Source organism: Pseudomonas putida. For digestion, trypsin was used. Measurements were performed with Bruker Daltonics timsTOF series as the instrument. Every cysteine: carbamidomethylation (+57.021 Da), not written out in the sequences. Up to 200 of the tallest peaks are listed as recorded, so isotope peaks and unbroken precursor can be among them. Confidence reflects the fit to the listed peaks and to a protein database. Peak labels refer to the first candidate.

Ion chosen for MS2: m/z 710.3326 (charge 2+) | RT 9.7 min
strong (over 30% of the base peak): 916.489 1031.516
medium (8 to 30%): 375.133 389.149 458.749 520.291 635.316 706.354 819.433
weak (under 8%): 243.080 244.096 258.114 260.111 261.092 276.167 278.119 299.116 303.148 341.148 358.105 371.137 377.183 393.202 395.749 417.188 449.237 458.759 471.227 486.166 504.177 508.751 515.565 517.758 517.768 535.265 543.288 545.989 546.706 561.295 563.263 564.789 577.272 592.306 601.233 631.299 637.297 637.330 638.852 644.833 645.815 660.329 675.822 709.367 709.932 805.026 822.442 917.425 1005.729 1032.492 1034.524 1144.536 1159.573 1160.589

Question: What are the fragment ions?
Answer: y_2 +TR = 276.167 | y_4 +ML = 520.291 | y_5 +D = 635.316 | y_6 +A = 706.354 | y_7 +I = 819.433 | y_8 +P = 916.489 | y_8^2 = 458.749 | y_9 +D = 1031.516 | y_10 +Q = 1159.573 | y_11^2 +M = 645.815 | b_2 +[+42.0106]-SM = 261.092 | b_3 +Q = 389.149 | b_4 +D = 504.177 | b_5 +P = 601.233 | y_11-17^2 = 637.297 | b_2-18 = 243.080 | b_3-18 = 371.137 | b_4-18 = 486.166 | QDP internal = 341.148 | MQD internal = 375.133

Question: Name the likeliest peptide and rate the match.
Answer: {"[+42.0106]-SMQDPIADMLTR": "99%"}